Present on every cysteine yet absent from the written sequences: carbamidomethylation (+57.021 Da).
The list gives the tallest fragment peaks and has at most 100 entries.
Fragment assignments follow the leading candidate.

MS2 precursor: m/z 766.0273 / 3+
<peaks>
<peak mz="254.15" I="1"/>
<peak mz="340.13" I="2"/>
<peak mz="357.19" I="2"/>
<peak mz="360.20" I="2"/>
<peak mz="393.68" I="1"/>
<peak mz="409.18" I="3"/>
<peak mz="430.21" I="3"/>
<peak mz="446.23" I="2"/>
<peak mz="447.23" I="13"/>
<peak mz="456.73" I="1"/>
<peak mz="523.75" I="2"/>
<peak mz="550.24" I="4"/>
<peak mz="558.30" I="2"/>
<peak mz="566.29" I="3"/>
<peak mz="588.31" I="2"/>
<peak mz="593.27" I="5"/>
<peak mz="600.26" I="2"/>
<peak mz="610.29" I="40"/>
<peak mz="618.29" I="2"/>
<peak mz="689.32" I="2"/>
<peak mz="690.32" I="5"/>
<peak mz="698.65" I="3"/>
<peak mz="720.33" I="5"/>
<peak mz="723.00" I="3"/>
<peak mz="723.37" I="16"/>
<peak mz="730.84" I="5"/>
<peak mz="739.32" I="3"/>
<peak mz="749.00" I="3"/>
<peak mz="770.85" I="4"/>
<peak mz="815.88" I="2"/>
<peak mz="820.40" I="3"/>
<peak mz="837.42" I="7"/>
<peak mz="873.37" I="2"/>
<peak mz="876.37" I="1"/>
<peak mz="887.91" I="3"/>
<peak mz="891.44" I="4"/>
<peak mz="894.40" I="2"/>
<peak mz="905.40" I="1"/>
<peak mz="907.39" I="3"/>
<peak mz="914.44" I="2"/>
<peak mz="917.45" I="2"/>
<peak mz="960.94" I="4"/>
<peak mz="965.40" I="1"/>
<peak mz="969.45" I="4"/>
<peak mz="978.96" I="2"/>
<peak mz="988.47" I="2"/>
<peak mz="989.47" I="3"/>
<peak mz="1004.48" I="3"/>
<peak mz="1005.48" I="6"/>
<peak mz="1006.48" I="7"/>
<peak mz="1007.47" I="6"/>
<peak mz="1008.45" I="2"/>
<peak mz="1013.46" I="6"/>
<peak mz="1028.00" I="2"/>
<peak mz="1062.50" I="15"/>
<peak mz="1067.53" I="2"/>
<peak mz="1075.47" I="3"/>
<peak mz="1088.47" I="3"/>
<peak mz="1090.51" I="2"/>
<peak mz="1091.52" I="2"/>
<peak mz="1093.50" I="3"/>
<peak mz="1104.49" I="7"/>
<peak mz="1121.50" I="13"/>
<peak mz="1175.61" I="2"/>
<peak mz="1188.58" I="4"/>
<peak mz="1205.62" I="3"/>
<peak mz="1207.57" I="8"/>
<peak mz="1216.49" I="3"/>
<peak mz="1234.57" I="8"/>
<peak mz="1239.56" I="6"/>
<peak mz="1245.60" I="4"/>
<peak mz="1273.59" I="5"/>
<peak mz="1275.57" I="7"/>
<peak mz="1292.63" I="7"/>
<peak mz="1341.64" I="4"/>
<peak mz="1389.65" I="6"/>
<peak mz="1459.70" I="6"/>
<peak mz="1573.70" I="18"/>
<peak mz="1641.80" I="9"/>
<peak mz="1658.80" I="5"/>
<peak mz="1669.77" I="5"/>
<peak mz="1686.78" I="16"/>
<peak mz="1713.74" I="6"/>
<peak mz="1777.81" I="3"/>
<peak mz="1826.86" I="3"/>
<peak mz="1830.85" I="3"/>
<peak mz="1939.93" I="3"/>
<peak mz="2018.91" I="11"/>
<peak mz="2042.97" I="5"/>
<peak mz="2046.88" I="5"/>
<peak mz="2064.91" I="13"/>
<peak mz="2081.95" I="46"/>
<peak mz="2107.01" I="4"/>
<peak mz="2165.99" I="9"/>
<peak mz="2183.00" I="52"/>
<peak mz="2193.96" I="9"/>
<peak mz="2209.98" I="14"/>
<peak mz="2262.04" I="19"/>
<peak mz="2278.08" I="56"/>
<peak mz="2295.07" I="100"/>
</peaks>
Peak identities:
360.20	y_3
447.23	y_4
610.29	y_5
723.37	y_6
837.42	y_7
1005.48	y_9
1062.50	y_10
887.91	y_16++
969.45	y_17++
2081.95	y_19
2183.00	y_20
1007.47	b_9
1121.50	b_10
1234.57	b_11
1573.70	b_15
1686.78	b_16
1004.48	b_19++
430.21	y_4-NH3
593.27	y_5-NH3
820.40	y_7-NH3
891.44	y_8-NH3
446.23	y_8-NH3++
960.94	y_17-NH3++
2064.91	y_19-NH3
2165.99	y_20-NH3
254.15	b_3-H2O
1273.59	b_12-H2O
1669.77	b_16-NH3
1658.80	a_16
340.13	GN[Ammonia-loss]AN internal
1006.48	y_9 isotope
ID: LTGSYYHNANLGN[Ammonia-loss]ANIYSANR
Posterior probability: 65%

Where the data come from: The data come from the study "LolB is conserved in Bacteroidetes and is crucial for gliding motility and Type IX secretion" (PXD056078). The biological material was derived from Flavobacterium johnsoniae. Enzymatic digestion was performed using trypsin. The mass spectrometer was timsTOF Pro.